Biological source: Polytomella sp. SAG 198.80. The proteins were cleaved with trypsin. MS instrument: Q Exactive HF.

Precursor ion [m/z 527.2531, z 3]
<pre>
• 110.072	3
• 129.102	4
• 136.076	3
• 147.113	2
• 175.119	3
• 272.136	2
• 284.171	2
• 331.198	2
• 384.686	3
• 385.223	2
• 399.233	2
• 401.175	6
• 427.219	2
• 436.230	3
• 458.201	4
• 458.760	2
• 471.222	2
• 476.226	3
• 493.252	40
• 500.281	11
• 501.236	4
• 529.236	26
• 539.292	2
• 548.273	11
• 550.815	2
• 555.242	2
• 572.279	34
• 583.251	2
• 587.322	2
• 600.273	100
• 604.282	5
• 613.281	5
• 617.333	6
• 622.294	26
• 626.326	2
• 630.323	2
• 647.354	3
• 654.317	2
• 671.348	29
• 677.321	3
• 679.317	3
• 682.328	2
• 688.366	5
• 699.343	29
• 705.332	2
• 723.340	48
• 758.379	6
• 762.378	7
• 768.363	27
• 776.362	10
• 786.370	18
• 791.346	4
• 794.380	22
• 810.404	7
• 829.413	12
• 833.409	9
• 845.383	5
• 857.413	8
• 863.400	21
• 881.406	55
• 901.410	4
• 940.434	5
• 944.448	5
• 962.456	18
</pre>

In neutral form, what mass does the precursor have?
The expression (m/z − 1.00728) × 3 evaluates to 1578.737 Da.

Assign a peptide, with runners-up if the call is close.
REDGAAVSATEGFNR
Match confidence: 0.99

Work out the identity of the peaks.
| m/z | ion |
|---|---|
| 175.119 | y(1) |
| 272.136 | y(2)-NH3 |
| 384.686 | b(8)-H2O++ |
| 401.175 | b(3) |
| 436.230 | y(3) |
| 458.201 | b(4) |
| 471.222 | b(10)-NH3++ |
| 476.226 | y(4)-NH3 |
| 493.252 | y(4) |
| 529.236 | b(5) |
| 572.279 | a(6) |
| 583.251 | b(6)-NH3 |
| 600.273 | b(6) |
| 604.282 | y(5)-H2O |
| 622.294 | y(5) |
| 671.348 | a(7) |
| 699.343 | b(7) |
| 705.332 | y(6)-H2O |
| 723.340 | y(6) |
| 758.379 | a(8) |
| 768.363 | b(8)-H2O |
| 776.362 | y(7)-H2O |
| 786.370 | b(8) |
| 794.380 | y(7) |
| 829.413 | a(9) |
| 857.413 | b(9) |
| 863.400 | y(8)-H2O |
| 881.406 | y(8) |